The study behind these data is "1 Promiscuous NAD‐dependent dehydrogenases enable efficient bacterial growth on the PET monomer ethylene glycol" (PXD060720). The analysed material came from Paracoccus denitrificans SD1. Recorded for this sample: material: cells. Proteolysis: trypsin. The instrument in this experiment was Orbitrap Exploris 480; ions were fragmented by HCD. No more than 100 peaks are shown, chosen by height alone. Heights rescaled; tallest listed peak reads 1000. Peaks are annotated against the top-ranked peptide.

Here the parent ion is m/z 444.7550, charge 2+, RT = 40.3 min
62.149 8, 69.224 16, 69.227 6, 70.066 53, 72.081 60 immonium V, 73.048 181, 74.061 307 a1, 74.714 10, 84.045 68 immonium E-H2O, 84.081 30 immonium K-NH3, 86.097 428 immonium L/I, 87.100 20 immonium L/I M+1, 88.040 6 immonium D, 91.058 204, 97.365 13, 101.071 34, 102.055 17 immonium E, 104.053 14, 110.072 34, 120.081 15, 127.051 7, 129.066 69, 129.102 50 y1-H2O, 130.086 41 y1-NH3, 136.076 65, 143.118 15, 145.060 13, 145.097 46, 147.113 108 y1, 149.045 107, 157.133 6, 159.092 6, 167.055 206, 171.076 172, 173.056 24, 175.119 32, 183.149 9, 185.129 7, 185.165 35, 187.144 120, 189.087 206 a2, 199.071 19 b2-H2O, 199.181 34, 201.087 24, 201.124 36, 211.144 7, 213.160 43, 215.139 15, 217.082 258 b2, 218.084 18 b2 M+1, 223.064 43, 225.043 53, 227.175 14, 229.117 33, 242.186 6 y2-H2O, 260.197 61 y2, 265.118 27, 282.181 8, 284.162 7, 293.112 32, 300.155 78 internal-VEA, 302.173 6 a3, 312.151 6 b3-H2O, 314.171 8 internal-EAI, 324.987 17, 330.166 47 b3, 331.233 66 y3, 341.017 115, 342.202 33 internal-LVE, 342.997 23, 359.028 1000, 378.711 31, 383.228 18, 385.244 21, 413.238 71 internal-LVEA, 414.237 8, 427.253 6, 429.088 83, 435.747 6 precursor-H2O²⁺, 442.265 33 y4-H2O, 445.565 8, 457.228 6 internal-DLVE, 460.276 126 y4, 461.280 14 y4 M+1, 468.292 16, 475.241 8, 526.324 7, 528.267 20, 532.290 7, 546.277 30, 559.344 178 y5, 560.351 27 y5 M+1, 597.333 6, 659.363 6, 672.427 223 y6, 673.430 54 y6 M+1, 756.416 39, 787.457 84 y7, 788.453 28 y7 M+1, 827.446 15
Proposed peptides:
#1 TDLVEAIK (0.99)
Modifications: none | Monoisotopic mass: 887.4964 Da | Source protein: S-adenosylmethionine synthase (metK, A1B374) | Taxon: Paracoccus denitrificans | Measured neutral mass: 887.495 Da | Order not shown by the fragments: none